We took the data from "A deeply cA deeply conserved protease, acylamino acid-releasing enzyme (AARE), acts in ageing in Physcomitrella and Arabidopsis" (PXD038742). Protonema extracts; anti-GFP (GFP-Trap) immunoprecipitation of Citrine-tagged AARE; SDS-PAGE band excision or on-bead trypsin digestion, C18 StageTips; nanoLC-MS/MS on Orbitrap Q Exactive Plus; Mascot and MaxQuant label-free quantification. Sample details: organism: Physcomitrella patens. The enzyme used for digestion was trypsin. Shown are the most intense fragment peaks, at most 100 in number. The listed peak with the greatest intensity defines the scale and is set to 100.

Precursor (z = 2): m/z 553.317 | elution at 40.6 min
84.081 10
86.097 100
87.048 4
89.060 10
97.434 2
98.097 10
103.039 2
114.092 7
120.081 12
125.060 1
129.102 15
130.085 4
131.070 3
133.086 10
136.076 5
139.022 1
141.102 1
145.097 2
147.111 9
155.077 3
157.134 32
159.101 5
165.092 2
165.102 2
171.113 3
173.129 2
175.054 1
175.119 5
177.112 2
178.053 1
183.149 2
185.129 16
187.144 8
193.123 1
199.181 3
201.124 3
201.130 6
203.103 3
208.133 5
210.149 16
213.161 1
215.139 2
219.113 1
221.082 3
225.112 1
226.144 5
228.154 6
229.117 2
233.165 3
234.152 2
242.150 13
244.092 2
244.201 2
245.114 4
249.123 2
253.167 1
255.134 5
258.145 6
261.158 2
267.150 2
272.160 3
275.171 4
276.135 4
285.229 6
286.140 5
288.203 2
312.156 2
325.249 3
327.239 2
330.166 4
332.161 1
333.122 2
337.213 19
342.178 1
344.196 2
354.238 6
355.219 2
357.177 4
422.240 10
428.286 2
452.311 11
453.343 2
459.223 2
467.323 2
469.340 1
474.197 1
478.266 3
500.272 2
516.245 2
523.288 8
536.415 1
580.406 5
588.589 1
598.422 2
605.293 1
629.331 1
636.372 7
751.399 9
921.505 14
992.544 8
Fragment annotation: imm. L/I at 86.10 | a2 at 157.13 | b2 at 185.13 | y1-18 at 129.10 | y8 at 921.51 | b3 at 242.15 | imm. F at 120.08 | imm. K-17 at 84.08 | y3 at 422.24 | y1 at 147.11 | y6 at 751.40 | y9 at 992.54 | y4 at 523.29 | int LT-28 at 187.14 | y5 at 636.37 | y2-17 at 258.15 | int GLD at 286.14 | int DLT at 330.17 | y2 at 275.17 | int FQ at 276.14 | y1-17 at 130.09 | int AGLD at 357.18 | int LD-28 at 201.12 | int GL at 171.11 | int DLT-18 at 312.16 | int LD at 229.12 | int LT at 215.14 | int TF at 249.12
Peptide matches:
1. IAGLDLTFQK, 99%
Mods: none; Monoisotopic mass: 1104.6179 Da; Intensity explained: 56%; Bond coverage: 9 of 9; From protein: Signal recognition particle subunit SRP72 (LOC112296139, A9THX6)